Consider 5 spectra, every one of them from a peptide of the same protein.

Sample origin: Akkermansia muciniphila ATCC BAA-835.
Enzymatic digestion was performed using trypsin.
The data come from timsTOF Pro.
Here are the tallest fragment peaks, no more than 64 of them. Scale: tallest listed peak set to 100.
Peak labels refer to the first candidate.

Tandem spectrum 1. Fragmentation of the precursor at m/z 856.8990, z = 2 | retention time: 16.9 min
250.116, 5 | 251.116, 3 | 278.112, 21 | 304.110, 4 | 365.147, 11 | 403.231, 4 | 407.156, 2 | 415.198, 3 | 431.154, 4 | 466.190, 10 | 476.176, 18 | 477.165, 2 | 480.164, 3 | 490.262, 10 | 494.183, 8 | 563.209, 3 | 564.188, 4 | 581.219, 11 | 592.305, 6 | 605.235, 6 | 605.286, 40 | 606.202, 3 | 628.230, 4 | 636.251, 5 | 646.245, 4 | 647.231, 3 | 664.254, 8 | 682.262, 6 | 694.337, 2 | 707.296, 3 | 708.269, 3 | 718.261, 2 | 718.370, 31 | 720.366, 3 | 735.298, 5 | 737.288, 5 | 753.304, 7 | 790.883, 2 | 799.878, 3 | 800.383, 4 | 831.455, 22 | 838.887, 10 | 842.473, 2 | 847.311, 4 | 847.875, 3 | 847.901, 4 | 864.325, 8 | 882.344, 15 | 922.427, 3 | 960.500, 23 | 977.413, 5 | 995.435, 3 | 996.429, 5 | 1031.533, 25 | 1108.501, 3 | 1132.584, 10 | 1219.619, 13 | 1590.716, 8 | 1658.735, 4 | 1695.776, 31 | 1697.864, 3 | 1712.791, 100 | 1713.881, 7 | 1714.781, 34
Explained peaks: 403.231 is y3 +EVR, 490.262 is y4 +S, 605.286 is y5 +D, 718.370 is y6 +I, 831.455 is y7 +L, 960.500 is y8 +E, 1031.533 is y9 +A, 1132.584 is y10 +T, 1219.619 is y11 +S, 799.878 is y14++ +YSE, 278.112 is b2 +NY, 365.147 is b3 +S, 494.183 is b4 +E, 581.219 is b5 +S, 682.262 is b6 +T, 753.304 is b7 +A, 882.344 is b8 +E, 995.435 is b9 +L, 1108.501 is b10 +I, 790.883 is y14-H2O++, 476.176 is b4-H2O, 477.165 is b4-NH3, 563.209 is b5-H2O, 564.188 is b5-NH3, 664.254 is b6-H2O, 735.298 is b7-H2O, 864.325 is b8-H2O, 977.413 is b9-H2O, 250.116 is a2, 466.190 is a4, 847.901 is p-H2O++, 1712.791 is p, 800.383 is y14++ iso1
Proposed peptides:
1) NYSESTAELIDSEVR, 99%

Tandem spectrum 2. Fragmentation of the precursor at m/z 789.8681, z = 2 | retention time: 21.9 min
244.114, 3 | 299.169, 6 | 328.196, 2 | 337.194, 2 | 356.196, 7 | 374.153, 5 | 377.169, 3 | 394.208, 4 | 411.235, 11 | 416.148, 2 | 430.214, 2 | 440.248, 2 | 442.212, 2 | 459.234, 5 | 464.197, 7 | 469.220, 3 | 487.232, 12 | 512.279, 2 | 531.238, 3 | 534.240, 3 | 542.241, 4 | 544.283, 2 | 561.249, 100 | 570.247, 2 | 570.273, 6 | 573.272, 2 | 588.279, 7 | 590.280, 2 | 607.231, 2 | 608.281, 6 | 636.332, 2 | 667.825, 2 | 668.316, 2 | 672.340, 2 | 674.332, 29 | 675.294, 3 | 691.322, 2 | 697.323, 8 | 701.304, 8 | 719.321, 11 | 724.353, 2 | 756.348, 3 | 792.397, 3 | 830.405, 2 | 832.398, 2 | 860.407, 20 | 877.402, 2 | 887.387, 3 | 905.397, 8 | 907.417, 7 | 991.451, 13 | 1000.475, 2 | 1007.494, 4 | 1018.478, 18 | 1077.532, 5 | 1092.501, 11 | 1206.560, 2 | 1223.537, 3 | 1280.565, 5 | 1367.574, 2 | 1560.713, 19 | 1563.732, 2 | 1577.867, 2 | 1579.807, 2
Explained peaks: 377.169 is y3 +DDK, 464.197 is y4 +S, 561.249 is y5 +P, 674.332 is y6 +L, 860.407 is y7 +W, 991.451 is y8 +M, 1092.501 is y9 +T, 1223.537 is y10 +M, 1280.565 is y11 +G, 697.323 is y12++ +L, 299.169 is b4, 356.196 is b5 +G, 487.232 is b6 +M, 588.279 is b7 +T, 719.321 is b8 +M, 905.397 is b9 +W, 1018.478 is b10 +L, 469.220 is b6-H2O, 570.273 is b7-H2O, 701.304 is b8-H2O, 887.387 is b9-H2O, 1000.475 is b10-H2O, 328.196 is a5, 459.234 is a6, 691.322 is a8, 877.402 is a9
Proposed peptides:
1) GGALGMTMWLPSDDK, 99%
Probable co-eluting peptide: MLQEAVDALFDNGR/2 at m/z 789.88, with 573.272 is b5, 672.340 is b6, 792.397 is y7, 907.417 is y8, 1077.532 is y10

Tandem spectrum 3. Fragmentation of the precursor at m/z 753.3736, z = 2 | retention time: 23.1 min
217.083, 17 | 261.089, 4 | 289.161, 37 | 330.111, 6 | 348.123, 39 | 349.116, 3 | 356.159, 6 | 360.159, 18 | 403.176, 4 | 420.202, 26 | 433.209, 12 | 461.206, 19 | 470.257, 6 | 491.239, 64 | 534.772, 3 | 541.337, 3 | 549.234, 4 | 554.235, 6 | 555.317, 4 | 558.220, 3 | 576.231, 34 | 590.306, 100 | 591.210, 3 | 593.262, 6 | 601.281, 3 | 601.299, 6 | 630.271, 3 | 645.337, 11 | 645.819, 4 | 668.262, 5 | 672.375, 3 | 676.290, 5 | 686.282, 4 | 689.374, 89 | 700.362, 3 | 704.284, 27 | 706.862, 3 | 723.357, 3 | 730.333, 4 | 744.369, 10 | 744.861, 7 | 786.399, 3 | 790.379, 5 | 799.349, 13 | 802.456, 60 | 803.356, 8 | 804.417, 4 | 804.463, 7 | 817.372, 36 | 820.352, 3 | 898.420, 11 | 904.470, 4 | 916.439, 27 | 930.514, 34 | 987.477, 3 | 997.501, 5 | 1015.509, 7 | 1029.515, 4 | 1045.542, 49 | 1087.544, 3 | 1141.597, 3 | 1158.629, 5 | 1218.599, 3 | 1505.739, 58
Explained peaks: 289.161 is y3 +GGR, 420.202 is y4 +M, 491.239 is y5 +A, 590.306 is y6 +V, 689.374 is y7 +V, 802.456 is y8 +L, 930.514 is y9 +Q, 1045.542 is y10 +D, 1158.629 is y11 +L, 645.337 is y12++ +M, 217.083 is b2 +SE, 348.123 is b3 +M, 461.206 is b4 +L, 576.231 is b5 +D, 704.284 is b6 +Q, 817.372 is b7 +L, 916.439 is b8 +V, 1015.509 is b9 +V, 403.176 is y4-NH3, 1141.597 is y11-NH3, 330.111 is b3-H2O, 558.220 is b5-H2O, 686.282 is b6-H2O, 898.420 is b8-H2O, 997.501 is b9-H2O, 433.209 is a4, 676.290 is a6, 744.369 is p-H2O++, 744.861 is p-NH3++, 1505.739 is p, 261.089 is internal EM, 360.159 is internal MLD, 470.257 is internal LDQL
Proposed peptides:
1) SEMLDQLVVAMGGR, 99%

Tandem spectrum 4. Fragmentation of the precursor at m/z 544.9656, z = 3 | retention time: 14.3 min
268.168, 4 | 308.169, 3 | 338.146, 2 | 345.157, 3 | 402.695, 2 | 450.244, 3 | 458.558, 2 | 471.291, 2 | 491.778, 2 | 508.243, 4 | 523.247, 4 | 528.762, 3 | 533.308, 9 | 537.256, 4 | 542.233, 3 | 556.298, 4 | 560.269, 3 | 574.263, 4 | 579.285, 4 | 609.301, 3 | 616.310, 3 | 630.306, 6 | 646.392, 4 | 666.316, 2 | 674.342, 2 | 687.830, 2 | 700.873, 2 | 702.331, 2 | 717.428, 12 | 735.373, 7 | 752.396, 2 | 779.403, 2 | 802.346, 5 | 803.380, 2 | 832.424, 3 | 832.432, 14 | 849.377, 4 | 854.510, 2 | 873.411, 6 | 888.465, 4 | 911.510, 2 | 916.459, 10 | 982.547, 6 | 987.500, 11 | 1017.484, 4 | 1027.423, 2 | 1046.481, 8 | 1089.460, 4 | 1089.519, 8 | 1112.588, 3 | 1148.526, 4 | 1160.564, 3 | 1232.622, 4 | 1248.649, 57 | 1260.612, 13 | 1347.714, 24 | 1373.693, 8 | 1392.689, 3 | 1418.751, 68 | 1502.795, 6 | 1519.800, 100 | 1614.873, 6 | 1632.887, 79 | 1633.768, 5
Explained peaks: 533.308 is y4, 646.392 is y5 +I, 717.428 is y6 +A, 911.510 is y8 +GH, 982.547 is y9 +A, 491.778 is y9++, 556.298 is y10++ +E, 1248.649 is y11 +H, 1347.714 is y12 +V, 1418.751 is y13 +A, 1519.800 is y14 +T, 779.403 is b8, 916.459 is b9 +H, 987.500 is b10 +A, 1260.612 is b12 +IC(+57.02), 1373.693 is b13 +L, 616.310 is y11-NH3++, 700.873 is y13-H2O++, 268.168 is b3-H2O, 888.465 is a9, 1232.622 is a12, 1632.887 is p, 308.169 is internal AVH, 338.146 is internal HEA, 345.157 is internal AIC(+57.02)
Proposed peptides:
1) ITAVHEAGHAIC(+57.02)LLK, 99%

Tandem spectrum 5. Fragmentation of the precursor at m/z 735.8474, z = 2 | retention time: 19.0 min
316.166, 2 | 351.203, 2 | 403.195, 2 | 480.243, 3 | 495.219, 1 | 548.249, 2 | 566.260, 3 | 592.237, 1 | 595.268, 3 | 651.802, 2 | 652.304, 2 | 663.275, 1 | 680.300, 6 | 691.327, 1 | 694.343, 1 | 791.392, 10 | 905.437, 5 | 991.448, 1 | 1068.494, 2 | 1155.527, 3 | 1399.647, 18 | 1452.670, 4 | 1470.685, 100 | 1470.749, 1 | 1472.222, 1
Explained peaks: 351.203 is y3 +FGK, 480.243 is y4 +E, 595.268 is y5 +D, 694.343 is y6 +V, 791.392 is y7 +P, 905.437 is y8 +N, 1068.494 is y9 +Y, 1155.527 is y10 +S, 651.802 is y11++ +F, 1399.647 is y12 +P, 316.166 is b3 +APF, 403.195 is b4 +S, 566.260 is b5 +Y, 680.300 is b6 +N, 991.448 is b9 +PVD, 691.327 is y12-H2O++, 548.249 is b5-H2O, 663.275 is b6-NH3, 652.304 is a6, 1470.685 is p, 495.219 is internal PFSY
Proposed peptides:
1) APFSYNPVDEFGK, 99%

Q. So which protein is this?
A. ATP-dependent zinc metalloprotease FtsH (ftsH, B2UMY1).

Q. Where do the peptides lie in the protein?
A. ITAVHEAGHAICLLK (551-565), GGALGMTMWLPSDDK (581-595), SEMLDQLVVAMGGR (601-614), NYSESTAELIDSEVR (676-690), APFSYNPVDEFGK (794-806).

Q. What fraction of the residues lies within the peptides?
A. The peptides include 72 of the 812 residues of the protein (9%).